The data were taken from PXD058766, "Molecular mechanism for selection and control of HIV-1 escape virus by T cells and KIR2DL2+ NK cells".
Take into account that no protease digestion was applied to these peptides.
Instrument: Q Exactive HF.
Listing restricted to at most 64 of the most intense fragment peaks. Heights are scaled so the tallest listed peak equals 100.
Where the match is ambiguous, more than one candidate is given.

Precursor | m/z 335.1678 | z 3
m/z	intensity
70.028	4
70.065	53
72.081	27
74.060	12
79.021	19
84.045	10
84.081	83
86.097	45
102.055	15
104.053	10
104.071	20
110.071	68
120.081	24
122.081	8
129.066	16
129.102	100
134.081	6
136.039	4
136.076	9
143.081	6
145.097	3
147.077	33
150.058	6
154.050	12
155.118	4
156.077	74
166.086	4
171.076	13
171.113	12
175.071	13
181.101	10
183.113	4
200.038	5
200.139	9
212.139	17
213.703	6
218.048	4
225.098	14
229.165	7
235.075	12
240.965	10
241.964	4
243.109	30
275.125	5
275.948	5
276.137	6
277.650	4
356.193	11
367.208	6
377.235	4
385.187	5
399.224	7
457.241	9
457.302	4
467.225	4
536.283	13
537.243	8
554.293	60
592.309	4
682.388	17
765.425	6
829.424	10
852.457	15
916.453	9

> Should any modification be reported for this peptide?
Yes, the peptide bears oxidation on M3.

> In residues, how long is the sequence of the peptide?
It contains 9 residues.

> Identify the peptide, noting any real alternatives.
SSM[Oxidation]KPTLSH (prob. 99%)

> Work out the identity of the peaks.
y1 (156.08); y2 (243.11); y3 (356.19); y4 (457.24); y5 (554.29); y5++ (277.65); y6 (682.39); y7 (829.42); y8 (916.45); b2 (175.07); y2-H2O (225.10); y5-H2O (536.28); y7-CH4SO (765.43); y8-CH4SO (852.46); a2 (147.08); internal SM[Oxidation] (235.08); internal M[Oxidation]K (276.14); internal PTLS (399.22); imm(P) (70.07); imm(T) (74.06); imm(K-NH3) (84.08); imm(L/I) (86.10); imm(M) (104.05); imm(H) (110.07)

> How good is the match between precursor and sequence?
The calculated value is m/z 335.1674, and the resulting error is +1.1 ppm.